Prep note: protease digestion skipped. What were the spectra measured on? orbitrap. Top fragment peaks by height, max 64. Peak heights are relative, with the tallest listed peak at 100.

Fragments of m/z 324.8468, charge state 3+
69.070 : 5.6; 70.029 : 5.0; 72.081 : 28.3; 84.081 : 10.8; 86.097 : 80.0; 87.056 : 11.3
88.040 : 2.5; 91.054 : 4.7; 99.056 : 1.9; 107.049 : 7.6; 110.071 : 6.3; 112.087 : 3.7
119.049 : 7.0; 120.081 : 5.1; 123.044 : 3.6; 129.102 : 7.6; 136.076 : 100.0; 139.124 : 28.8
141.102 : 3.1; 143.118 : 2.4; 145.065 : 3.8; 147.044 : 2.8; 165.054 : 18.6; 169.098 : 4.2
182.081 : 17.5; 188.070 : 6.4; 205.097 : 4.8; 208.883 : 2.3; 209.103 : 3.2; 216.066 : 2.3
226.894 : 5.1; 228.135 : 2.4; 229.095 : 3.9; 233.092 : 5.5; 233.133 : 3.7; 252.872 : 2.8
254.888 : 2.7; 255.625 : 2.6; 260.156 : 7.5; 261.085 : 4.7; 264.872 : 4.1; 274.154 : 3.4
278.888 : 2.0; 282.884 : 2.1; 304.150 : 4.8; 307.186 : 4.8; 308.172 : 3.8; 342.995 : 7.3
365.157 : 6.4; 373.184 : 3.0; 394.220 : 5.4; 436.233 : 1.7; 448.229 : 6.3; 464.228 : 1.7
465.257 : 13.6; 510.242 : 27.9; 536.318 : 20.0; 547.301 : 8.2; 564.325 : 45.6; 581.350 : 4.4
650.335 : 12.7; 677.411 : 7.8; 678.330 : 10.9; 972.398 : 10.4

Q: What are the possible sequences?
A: KQHAVINY
Posterior probability: 99%
Lower-ranked matches: -

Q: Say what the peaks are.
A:
mz,ion
136.076,imm. Y
86.097,imm. L/I
564.325,b5
72.081,imm. V
182.081,y1
465.257,b4
87.056,imm. N
84.081,imm. K-NH3
547.301,b5-NH3
677.411,b6
110.071,imm. H
448.229,b4-NH3
394.220,b3
120.081,b2-H2O²⁺
308.172,internal-HAV
233.133,b4²⁺
274.154,b5-NH3²⁺
209.103,internal-HA
228.135,internal-IN
436.233,internal-QHAV

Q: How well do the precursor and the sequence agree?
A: Using the theoretical m/z of 324.8469, one obtains an error of -0.3 ppm.